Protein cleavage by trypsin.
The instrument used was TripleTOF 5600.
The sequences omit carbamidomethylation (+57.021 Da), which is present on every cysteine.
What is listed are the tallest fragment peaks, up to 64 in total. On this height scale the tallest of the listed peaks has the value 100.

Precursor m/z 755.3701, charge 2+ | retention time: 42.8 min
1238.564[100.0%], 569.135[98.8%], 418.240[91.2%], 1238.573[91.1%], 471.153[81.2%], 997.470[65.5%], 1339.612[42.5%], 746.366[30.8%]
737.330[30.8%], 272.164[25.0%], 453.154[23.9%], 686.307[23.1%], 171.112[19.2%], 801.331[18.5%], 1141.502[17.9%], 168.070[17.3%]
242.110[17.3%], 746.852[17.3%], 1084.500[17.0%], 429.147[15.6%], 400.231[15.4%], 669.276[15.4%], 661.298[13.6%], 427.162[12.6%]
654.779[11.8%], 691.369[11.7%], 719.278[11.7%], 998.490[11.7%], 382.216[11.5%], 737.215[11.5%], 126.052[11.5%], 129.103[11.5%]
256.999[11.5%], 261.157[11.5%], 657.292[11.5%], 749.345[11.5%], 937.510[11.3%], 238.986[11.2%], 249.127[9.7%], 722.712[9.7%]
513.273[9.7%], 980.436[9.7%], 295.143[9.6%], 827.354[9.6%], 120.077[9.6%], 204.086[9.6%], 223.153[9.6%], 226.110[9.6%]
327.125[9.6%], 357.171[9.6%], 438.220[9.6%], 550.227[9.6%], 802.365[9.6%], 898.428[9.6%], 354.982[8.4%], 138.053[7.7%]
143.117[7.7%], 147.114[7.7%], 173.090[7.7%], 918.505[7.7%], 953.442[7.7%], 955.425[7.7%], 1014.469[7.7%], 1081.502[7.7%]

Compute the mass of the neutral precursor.
By the relation M = (m/z − 1.00728) × 2, M is 1508.726 Da.

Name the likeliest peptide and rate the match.
GITPGSPVDFYDNK
Certainty: strong

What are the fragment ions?
1238.573 = y11 | 997.470 = y8 | 1339.612 = y12 | 746.366 = prec-H2O++ | 272.164 = b3 | 686.307 = y5 | 171.112 = b2 | 801.331 = y6 | 1141.502 = y10 | 746.852 = prec-NH3++ | 1084.500 = y9 | 669.276 = y5-NH3 | 661.298 = y12-H2O++ | 691.369 = b8-H2O | 129.103 = y1-H2O | 261.157 = y2 | 513.273 = b6 | 980.436 = y8-NH3 | 143.117 = a2 | 147.114 = y1

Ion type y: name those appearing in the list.
y1, y2, y5, y6, y8, y9, y10, y11 and y12.

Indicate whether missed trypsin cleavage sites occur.
None were missed.